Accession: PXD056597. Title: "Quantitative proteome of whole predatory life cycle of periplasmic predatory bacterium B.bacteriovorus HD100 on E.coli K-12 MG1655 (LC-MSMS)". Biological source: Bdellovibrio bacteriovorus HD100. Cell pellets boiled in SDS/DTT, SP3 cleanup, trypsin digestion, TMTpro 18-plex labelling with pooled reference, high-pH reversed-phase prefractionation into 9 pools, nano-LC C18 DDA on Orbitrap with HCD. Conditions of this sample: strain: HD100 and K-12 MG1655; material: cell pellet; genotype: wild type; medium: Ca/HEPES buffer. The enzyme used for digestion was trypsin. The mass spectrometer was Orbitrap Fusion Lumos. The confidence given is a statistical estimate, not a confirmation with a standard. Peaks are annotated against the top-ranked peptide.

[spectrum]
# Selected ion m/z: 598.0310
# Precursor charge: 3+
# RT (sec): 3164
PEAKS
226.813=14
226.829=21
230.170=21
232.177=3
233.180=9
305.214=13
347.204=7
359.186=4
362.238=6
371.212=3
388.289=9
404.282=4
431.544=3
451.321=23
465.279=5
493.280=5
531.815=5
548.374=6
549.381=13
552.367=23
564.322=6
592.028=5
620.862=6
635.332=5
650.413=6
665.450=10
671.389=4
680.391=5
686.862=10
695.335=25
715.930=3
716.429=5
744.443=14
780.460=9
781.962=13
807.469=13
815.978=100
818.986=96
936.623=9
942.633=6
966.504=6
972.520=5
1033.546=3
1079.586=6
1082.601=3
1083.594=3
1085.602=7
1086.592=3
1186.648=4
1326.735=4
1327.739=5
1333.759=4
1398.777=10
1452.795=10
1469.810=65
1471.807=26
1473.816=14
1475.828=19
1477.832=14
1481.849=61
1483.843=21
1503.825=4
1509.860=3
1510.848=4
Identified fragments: b4 = 695.335, y2 = 552.367, y1 = 451.321, y4(2+) = 549.381, cleaved tag = 305.214, y3 = 665.450, b5(2+) = 564.322, y6(2+) = 650.413, b6(2+) = 620.862, b1 = 362.238, b2 = 493.280, y7(2+)+i = 716.429, precursor-18(3+) = 592.028, a2 = 465.279, b7(2+) = 671.389, y7(2+) = 715.930
Ranking:
1. [TMTpro]-GMSDK[TMTpro]LTK[TMTpro]	very strong
Modified residues: a TMTpro tag on the N-terminus, a TMTpro tag on K5 and a TMTpro tag on K8
Molecular formula: C60[13C]21H141N13[15N]6O22S
Error: -1.9 ppm
Explained intensity: 18%
Bonds covered: 6 of 7
Organism: Bdellovibrio bacteriovorus
Residues whose order the peaks leave open: S3-D4